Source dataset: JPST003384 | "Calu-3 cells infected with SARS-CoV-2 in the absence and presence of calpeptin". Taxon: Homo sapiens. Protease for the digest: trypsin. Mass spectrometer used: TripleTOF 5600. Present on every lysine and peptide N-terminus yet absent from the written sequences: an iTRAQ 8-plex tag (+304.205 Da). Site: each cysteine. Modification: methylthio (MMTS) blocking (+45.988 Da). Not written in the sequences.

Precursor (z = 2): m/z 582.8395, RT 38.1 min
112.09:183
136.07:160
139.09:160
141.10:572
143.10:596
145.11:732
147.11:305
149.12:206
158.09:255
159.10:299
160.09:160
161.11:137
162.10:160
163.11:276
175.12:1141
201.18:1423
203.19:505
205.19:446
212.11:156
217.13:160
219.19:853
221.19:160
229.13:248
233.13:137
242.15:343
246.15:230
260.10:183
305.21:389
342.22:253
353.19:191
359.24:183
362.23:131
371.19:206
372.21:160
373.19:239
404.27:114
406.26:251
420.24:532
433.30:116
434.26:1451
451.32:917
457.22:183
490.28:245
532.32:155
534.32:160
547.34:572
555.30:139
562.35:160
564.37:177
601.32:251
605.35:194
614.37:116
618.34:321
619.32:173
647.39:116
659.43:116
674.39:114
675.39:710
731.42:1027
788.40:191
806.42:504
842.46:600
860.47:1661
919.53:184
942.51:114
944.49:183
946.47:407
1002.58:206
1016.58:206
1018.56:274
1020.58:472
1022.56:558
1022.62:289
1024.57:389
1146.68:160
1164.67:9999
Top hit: EIQMLAR (very high)
Modifications: only the fixed ones | Monoisotopic mass: 1163.6639 Da | Precursor error: +0.4 ppm | Matched intensity: 51% | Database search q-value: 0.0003
Peaks accounted for: [(1164.67, "prec+"), (434.26, "b1+"), (175.12, "y1+"), (731.42, "y6+"), (675.39, "b3+"), (547.34, "b2+"), (806.42, "b4+"), (305.21, "whole tag"), (618.34, "y5+"), (158.09, "y1-NH3+"), (342.22, "y3-NH3+"), (601.32, "y5-NH3+"), (406.26, "a1+"), (229.13, "y2-NH3+"), (490.28, "y4+"), (373.19, "int. IQM"), (246.15, "y2+"), (919.53, "b5+"), (112.09, "Imm-R-NH3"), (359.24, "y3+")]